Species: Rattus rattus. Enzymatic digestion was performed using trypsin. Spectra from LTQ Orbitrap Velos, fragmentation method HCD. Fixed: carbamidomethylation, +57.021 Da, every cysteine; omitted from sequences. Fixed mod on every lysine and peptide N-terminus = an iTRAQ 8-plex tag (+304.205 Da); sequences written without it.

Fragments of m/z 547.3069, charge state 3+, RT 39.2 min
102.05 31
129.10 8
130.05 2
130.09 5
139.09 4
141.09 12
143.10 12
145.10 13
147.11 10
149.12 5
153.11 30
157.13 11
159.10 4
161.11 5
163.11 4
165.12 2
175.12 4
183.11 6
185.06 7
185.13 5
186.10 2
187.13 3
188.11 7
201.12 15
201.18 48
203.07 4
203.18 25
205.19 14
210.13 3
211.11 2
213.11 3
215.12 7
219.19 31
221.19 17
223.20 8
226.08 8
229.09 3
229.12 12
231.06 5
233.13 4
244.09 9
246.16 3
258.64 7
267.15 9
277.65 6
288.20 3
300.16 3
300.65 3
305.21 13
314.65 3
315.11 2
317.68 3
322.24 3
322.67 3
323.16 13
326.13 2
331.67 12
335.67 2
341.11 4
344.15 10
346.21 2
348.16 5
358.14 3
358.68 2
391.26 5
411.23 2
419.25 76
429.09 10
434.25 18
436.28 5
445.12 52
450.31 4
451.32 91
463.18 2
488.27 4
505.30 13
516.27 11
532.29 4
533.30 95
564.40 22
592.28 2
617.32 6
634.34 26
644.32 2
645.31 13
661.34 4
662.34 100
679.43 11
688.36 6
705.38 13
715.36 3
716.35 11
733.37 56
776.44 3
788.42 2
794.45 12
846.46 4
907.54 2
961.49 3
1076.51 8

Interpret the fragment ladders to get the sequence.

For the precursor at m/z 547.3069 in charge state 3+, the neutral mass is 1638.899 Da.

Take water plus a proton (19.018) as the start and read the y series from the C-terminus:
y1 451.32: +432.30 = K(+304.21)
y2 564.40: +113.08 = L/I
y3 679.43: +115.03 = D
y4 794.45: +115.02 = D
y5 907.54: +113.09 = L/I
Subtracting the last y ion from MH+: 732.37 = a gap (residues unknown)

b series read N-terminus first; origin at a proton (1.007):
b1 419.25: +418.24 = N with the terminal +304.21
b2 533.30: +114.05 = N
b3 662.34: +129.04 = E
b4 733.37: +71.03 = A
b5 846.46: +113.09 = L/I
b6 961.49: +115.03 = D
b7 1076.51: +115.02 = D
Subtracting water and the last b ion from MH+: 545.39 = perhaps K(+304.21) + L/I (order unknown)

This spectrum was matched to NNEALDDLK, which has a computed mass of 1638.904 Da. The ladders do not distinguish L from I.

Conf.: 99%
Fragment assignments: 451.32 = y1, 564.40 = y2, 679.43 = y3, 794.45 = y4, 907.54 = y5, 419.25 = b1, 533.30 = b2, 662.34 = b3, 733.37 = b4, 846.46 = b5, 961.49 = b6, 1076.51 = b7, 776.44 = y4-H2O, 516.27 = b2-NH3, 645.31 = b3-NH3, 716.35 = b4-NH3, 391.26 = a1, 505.30 = a2, 634.34 = a3, 705.38 = a4, 157.13 = internal AL-CO, 185.13 = internal AL, 201.12 = internal LD-CO, 203.07 = internal DD-CO, 226.08 = internal NE-H2O, 229.12 = internal LD, 231.06 = internal DD, 244.09 = internal NE, 300.16 = internal ALD, 344.15 = internal LDD, 102.05 = imm. E, 305.21 = tag ion